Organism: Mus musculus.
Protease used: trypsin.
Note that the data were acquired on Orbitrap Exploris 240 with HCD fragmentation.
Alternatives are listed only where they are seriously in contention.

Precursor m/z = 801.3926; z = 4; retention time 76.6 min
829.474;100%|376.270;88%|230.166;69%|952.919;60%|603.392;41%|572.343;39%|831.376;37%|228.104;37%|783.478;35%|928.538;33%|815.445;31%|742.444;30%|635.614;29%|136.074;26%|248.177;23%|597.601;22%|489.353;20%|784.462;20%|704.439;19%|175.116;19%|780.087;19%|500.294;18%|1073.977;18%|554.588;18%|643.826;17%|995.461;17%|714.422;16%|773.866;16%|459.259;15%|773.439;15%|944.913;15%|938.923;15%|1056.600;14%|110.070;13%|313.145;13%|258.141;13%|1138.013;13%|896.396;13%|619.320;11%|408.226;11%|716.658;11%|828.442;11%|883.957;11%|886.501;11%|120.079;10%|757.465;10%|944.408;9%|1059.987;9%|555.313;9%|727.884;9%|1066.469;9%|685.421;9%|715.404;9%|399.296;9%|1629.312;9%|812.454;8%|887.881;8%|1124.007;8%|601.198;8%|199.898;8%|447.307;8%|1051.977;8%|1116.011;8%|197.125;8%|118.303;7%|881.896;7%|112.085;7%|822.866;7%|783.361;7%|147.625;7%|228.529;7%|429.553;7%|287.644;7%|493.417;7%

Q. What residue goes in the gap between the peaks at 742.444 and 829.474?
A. The gap equals 87.030 and corresponds to serine (S), which has a residue mass of 87.032.

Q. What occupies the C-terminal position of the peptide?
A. That is arginine (R).

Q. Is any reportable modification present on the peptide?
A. Yes: a TMT 6/10/11-plex tag on the N-terminus and deamidation on N9.

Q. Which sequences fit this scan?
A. [TMT6plex]-RVTNDAREN[Deamidated]EMDENLEQVSGIIGNLR, probability 0.95

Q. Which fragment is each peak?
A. 112.085 is Imm-R-NH3, 175.116 is y1, 230.166 is whole tag, 258.141 is SGI internal, 408.226 is b5 2+, 429.553 is b9 3+, 459.259 is y4, 554.588 is b12 3+, 555.313 is y5-NH3, 572.343 is y5, 597.601 is b13 3+, 635.614 is b14 3+, 643.826 is b9 2+, 685.421 is y6, 742.444 is y7, 773.866 is b11 2+, 812.454 is y8-NH3, 815.445 is b5, 822.866 is b12-NH3 2+, 829.474 is y8, 831.376 is b12 2+, 928.538 is y9, 944.408 is b14-NH3 2+, 944.913 is b14-NH3 2+ 13C, 952.919 is b14 2+, 1056.600 is y10, 1073.977 is b16 2+, 1138.013 is b17 2+